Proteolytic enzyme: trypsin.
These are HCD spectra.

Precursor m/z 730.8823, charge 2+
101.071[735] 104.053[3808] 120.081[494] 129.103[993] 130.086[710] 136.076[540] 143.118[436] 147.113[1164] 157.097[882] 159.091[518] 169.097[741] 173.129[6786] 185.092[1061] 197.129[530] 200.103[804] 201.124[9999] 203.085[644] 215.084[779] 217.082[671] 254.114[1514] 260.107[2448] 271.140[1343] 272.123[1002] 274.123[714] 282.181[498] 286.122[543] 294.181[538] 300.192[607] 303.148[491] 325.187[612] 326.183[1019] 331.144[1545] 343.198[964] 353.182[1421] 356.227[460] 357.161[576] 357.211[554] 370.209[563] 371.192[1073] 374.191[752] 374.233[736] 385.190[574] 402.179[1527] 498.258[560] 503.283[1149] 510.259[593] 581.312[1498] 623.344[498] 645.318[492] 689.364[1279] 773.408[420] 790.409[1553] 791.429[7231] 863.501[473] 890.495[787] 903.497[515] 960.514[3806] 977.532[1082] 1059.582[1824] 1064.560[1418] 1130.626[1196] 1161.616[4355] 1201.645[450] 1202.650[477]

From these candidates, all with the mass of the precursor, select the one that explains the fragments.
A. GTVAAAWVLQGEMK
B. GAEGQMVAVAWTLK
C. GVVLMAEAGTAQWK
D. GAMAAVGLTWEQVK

D, sequence GAMAAVGLTWEQVK. Matched b and y ions: 1 for A, 1 for B, 2 for C and 12 for D.

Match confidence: 0.99
Matched peaks: 101.071 -> a(2); 104.053 -> Imm-M; 129.103 -> y(1)-H2O; 130.086 -> y(1)-NH3; 147.113 -> y(1); 159.091 -> Imm-W; 260.107 -> b(3); 274.123 -> AMA internal; 303.148 -> a(4); 331.144 -> b(4); 356.227 -> y(3)-H2O; 357.211 -> y(3)-NH3; 402.179 -> b(5); 503.283 -> y(4); 689.364 -> y(5); 790.409 -> y(6); 903.497 -> y(7); 960.514 -> y(8); 1059.582 -> y(9); 1130.626 -> y(10); 1201.645 -> y(11); 1202.650 -> y(11) isotope
Probably co-isolated: TVVPSSVPALSEFK [z=2] - 201.124 -> b(2); 294.181 -> y(2); 300.192 -> b(3); 510.259 -> y(4); 623.344 -> y(5); 791.429 -> y(7); 890.495 -> y(8); 977.532 -> y(9); 1064.560 -> y(10); 1161.616 -> y(11)